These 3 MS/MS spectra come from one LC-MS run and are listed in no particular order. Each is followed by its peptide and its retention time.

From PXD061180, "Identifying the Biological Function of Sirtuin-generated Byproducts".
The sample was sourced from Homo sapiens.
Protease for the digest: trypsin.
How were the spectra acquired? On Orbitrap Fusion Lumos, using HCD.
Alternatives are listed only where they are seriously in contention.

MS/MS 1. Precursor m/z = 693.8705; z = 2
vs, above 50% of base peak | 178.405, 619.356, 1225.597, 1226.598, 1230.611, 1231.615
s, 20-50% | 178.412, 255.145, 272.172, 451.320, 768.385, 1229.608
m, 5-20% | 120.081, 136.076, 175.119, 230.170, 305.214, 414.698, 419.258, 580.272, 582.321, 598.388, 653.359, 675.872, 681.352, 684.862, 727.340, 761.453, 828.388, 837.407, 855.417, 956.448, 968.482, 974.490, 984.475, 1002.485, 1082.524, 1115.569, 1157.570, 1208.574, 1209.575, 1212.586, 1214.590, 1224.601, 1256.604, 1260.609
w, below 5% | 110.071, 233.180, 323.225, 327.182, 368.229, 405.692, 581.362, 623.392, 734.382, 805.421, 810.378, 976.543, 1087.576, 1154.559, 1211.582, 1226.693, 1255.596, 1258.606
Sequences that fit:
- (+304.21)-NYADSFLPR - 0.99
Ion assignments:
- 619.356: y5
- 768.385: b4
- 255.145: y2-NH3
- 272.172: y2
- 1002.485: b6
- 855.417: b5
- 120.081: immonium F
- 305.214: intact tag
- 1115.569: b7
- 175.119: y1
- 419.258: b1
- 968.482: y8
- 684.862: precursor-H2O++
- 582.321: b2
- 974.490: a6
- 837.407: b5-H2O
- 653.359: b3
- 136.076: immonium Y
- 984.475: b6-H2O
- 805.421: y7
- 734.382: y6
- 368.229: y3-NH3
- 1087.576: a7
Eluted at 37.5 min

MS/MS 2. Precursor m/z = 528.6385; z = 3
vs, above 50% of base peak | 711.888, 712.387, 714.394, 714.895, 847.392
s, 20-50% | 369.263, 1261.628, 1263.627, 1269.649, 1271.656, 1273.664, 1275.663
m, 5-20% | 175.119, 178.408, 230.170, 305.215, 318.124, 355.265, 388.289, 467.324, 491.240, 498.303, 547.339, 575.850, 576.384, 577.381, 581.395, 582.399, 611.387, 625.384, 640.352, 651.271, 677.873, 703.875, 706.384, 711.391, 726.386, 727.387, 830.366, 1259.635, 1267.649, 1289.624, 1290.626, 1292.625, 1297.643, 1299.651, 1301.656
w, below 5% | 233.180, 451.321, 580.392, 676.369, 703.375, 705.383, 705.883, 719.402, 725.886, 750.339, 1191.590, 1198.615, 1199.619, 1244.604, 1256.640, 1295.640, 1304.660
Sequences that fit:
- (+304.21)-K(+304.21)PVC(+57.02)GVC(+57.02)R - 0.99
Ion assignments:
- 847.392: y7
- 369.263: b1++
- 575.850: b5++
- 175.119: y1
- 625.384: b6++
- 318.124: y2-NH3
- 651.271: y5
- 830.366: y7-NH3
- 467.324: b3++
- 305.215: intact tag
- 547.339: b4++
- 491.240: y4
- 750.339: y6
Eluted at 11.7 min

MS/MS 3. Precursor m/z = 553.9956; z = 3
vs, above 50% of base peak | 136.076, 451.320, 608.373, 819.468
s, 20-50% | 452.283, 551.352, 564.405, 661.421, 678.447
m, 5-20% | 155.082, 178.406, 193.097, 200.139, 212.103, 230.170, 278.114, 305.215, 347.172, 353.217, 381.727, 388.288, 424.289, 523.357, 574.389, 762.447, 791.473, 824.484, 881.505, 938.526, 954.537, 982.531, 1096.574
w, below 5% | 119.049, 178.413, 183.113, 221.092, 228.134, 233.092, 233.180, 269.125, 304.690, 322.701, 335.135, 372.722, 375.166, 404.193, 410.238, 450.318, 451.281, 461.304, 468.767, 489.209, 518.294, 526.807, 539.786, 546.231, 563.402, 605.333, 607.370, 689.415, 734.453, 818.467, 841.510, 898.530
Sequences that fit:
- (+304.21)-FVGPGGYNLK(+304.21) - 0.99
Ion assignments:
- 451.320: y1
- 608.373: b3
- 819.468: b6
- 136.076: immonium Y
- 551.352: b2
- 452.283: b1
- 564.405: y2
- 678.447: y3
- 661.421: y3-NH3
- 762.447: b5
- 212.103: int. GPG
- 193.097: int. GY-CO
- 200.139: int. NL-CO
- 982.531: b7
- 305.215: intact tag
- 424.289: a1
- 938.526: y6-NH3
- 1096.574: b8
- 278.114: int. YN
- 954.537: a7
- 155.082: int. GP
- 523.357: a2
- 791.473: a6
- 824.484: y4-NH3
- 881.505: y5-NH3
- 518.294: y7-NH3++
- 489.209: int. PGGYN
- 269.125: int. GPGG
- 841.510: y4
- 375.166: int. PGGY
- 221.092: int. GY
- 335.135: int. GYN
- 526.807: y7++
- 898.530: y5
- 228.134: int. NL
- 734.453: a5
Eluted at 51.7 min